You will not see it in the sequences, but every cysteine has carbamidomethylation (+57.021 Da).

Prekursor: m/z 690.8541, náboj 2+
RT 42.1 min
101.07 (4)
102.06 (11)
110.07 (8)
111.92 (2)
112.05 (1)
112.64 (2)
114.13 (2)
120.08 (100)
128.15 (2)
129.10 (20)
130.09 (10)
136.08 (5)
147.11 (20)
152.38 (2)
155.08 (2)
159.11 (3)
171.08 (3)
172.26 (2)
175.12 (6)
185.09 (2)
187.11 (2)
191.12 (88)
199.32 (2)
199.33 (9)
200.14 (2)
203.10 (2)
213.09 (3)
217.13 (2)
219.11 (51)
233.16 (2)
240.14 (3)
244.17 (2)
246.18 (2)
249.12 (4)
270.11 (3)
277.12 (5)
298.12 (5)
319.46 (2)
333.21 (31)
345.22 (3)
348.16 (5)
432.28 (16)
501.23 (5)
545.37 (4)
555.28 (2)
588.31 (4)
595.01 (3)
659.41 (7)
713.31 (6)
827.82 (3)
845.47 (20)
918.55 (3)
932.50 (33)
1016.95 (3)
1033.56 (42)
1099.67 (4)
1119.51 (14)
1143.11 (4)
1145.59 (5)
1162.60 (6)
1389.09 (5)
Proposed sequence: AFETSGENIVSVK
Confidence: very high
PTMs: none
Chemical formula: C60H97N15O22
Theoretical neutral mass: 1379.6933 Da
Bonds covered: 10 of 12
Protein's organism: Schistosoma mansoni
Precursor neutral mass: 1379.694 Da
Assigned peaks: y1+ (147.11), y2+ (246.18), y3+ (333.21), y4+ (432.28), y5+ (545.37), y6+ (659.41), y8+ (845.47), y9+ (932.50), y10+ (1033.56), y11+ (1162.60), b2+ (219.11), b3+ (348.16), y1-H2O+ (129.10), y1-NH3+ (130.09), a2+ (191.12), internal VS-CO (159.11), internal VS (187.11), internal FE-CO (249.12), internal FE (277.12), imm(E) (102.06), imm(F) (120.08)

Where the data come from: Origin (species): Schistosoma mansoni. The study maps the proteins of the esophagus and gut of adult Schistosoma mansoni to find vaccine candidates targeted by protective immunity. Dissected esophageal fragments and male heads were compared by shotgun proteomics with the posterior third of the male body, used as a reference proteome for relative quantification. Protein digestion was performed with trypsin.